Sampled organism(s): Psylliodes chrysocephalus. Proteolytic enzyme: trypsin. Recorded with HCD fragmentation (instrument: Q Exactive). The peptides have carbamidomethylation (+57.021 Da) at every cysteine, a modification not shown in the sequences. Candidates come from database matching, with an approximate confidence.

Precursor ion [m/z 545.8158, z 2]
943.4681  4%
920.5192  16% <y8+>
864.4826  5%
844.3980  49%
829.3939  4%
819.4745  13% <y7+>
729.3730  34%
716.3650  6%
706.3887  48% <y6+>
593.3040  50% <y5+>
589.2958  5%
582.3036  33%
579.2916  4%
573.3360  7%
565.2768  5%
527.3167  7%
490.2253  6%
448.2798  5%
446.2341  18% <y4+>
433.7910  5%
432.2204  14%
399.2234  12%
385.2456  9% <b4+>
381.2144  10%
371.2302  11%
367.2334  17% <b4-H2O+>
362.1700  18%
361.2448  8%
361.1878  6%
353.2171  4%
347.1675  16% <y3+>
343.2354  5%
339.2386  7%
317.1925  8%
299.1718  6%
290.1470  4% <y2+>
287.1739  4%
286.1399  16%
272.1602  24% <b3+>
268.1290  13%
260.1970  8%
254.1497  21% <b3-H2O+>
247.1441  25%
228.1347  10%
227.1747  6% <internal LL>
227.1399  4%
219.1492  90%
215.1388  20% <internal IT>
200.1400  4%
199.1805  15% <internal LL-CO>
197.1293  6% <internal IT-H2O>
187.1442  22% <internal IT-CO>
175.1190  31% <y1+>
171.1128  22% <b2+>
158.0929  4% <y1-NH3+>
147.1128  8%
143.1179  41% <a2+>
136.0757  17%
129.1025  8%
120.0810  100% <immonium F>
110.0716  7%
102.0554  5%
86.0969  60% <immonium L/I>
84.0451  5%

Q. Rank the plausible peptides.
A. GITLLFVGDR - 99%
Apparently also in the isolation window: FVDFPFYR (2+, m/z 545.77): 247.1441: b2+ | 362.1700: b3+ | 582.3036: y4+ | 729.3730: y5+ | 844.3980: y6+ | 943.4681: y7+